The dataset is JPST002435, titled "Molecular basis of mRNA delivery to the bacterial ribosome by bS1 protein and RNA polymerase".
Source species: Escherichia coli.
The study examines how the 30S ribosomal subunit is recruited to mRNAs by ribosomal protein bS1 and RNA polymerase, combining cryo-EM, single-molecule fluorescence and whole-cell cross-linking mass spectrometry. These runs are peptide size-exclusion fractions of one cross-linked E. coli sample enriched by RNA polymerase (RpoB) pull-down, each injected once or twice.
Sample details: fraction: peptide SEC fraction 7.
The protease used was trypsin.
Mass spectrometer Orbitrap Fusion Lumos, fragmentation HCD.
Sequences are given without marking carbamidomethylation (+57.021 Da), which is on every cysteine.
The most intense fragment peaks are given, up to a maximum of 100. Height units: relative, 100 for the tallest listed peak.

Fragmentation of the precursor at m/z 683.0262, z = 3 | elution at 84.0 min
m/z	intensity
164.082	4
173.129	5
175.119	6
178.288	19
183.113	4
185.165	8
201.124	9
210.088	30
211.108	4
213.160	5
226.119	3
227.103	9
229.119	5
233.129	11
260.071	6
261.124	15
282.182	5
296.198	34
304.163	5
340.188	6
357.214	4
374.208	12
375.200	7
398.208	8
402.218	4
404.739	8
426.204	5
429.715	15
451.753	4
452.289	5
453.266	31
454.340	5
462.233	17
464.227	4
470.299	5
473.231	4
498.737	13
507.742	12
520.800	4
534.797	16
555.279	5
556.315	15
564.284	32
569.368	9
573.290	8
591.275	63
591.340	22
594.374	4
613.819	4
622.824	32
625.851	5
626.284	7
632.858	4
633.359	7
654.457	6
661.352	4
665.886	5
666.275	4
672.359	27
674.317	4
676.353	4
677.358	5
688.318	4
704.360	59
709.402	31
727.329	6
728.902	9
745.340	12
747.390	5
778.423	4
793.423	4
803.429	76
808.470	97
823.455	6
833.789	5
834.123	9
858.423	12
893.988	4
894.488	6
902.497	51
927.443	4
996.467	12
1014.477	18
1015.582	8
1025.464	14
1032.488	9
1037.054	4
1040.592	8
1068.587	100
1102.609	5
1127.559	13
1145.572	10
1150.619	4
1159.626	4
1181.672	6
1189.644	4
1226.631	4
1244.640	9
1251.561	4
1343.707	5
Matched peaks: none
Sequence: unidentified
Precursor neutral mass: 2046.057 Da